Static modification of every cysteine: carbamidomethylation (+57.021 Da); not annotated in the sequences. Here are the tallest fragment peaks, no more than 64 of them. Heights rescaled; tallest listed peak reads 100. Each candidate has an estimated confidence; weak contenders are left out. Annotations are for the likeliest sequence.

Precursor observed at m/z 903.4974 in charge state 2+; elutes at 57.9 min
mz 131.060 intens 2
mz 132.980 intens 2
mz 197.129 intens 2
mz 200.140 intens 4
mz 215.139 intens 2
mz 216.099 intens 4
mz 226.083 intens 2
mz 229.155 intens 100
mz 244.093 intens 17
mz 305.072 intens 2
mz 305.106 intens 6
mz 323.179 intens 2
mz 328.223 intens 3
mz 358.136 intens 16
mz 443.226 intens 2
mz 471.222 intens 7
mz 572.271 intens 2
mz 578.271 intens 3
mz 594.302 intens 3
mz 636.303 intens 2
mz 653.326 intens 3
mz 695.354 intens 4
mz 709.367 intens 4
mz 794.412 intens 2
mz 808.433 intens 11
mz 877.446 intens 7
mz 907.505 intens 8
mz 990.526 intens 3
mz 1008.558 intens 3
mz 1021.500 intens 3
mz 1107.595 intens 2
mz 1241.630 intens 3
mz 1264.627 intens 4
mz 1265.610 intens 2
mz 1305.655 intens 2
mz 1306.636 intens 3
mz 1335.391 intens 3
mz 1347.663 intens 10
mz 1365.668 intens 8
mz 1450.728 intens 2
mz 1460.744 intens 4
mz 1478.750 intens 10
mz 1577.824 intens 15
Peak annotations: 229.155 y2+ | 328.223 y3+ | 244.093 b2+ | 358.136 b3+ | 471.222 b4+ | 572.271 b5+ | 1021.500 b10+ | 1264.627 b13+ | 1365.668 b14+ | 1478.750 b15+ | 1577.824 b16+ | 226.083 b2-H2O+ | 653.326 b6-H2O+ | 1347.663 b14-H2O+ | 1460.744 b15-H2O+ | 216.099 a2+ | 443.226 a4+ | 197.129 int. VP | 215.139 int. IT
Candidates, best first:
* NENITVVGGHSGVTIVPL (0.99)
Modifications: none
Molecular formula: C79H132N22O26
Bonds covered: 9 of 17
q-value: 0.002
Protein: Malate dehydrogenase (SMACR_08400, A0A8S8ZBS2)
Residues: 186-203
Observed mass: 1804.980 Da
Order taken from the database: N1-E2, V6-H10, S11-V13, P17-L18

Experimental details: Organism(s): Sordaria macrospora. The sample: genotype: wild type; medium: SWG medium. Protease for the digest: trypsin. Mass spectrometer Q Exactive HF, fragmentation HCD.